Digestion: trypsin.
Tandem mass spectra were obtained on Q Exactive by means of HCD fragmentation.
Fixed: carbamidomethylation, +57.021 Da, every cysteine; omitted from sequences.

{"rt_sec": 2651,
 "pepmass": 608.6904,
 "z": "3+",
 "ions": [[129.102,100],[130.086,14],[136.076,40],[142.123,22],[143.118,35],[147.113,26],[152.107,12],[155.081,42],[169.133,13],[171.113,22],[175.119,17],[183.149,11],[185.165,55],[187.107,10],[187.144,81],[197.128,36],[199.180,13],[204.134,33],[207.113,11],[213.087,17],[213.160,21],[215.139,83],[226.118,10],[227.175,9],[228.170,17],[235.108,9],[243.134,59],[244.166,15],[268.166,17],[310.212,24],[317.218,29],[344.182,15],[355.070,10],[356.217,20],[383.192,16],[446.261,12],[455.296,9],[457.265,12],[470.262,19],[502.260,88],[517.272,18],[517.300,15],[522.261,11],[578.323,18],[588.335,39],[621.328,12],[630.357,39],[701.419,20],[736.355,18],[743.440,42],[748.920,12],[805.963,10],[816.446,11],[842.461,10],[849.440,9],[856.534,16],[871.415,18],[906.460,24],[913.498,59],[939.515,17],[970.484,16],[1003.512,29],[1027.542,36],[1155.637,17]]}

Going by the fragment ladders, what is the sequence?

Precursor: m/z 608.6904; charge: 3+; neutral mass: 1823.049 Da.

y ions read from the C-terminal end; the starting point is water plus a proton (19.018):
y1 147.113: +128.095 = K
y2 204.134: +57.021 = G
y3 317.218: +113.084 = L/I
y4 446.261: +129.043 = E
y5 517.300: +71.039 = A
y6 588.335: +71.035 = A
y7 701.419: +113.084 = L/I
y8 816.446: +115.027 = D
y9 913.498: +97.052 = P
y10 1027.542: +114.044 = N
y11 1155.637: +128.095 = K
Last y ion to MH+: 668.42 = a gap of unknown composition

Starting from a proton (1.007), the b series reads from the N-terminus:
b2 215.139: +214.132 = possibly L/I + T
b4 457.265: +242.126 = possibly E + L/I, or K + N

Joining the ladders at b 457.265 and y 1155.637: 212.16 = possibly L/I + V

From these steps alone: <214.132><242.126><212.16>KNPDLAAELGK. Each L may be isoleucine.

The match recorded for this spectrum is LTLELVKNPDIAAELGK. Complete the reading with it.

LT weighs 214.132, for the gap of 214.132.
LE weighs 242.127, for the gap of 242.126.
LV weighs 212.152, for the gap of 212.16.
Calculated mass 1823.040 Da; observed 1823.049 Da.

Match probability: 99%
Interpreted peaks: 129.102 (y1-18), 130.086 (y1-17), 147.113 (y1), 187.107 (y2-17), 187.144 (a2), 197.128 (b2-18), 204.134 (y2), 215.139 (b2), 310.212 (b3-18), 317.218 (y3), 344.182 (internal TLE), 356.217 (internal LEL), 446.261 (y4), 455.296 (internal LVKN), 457.265 (b4), 517.300 (y5), 578.323 (y11^2+), 588.335 (y6), 701.419 (y7), 748.920 (y14^2+), 816.446 (y8), 913.498 (y9), 1027.542 (y10), 1155.637 (y11)
Looks chimeric with: VLPGIDVLM[+15.9949]DK, 2+, precursor 608.34. Ions: 213.160 (b2), 522.261 (y4), 621.328 (y5), 736.355 (y6), 849.440 (y7), 906.460 (y8), 1003.512 (y9)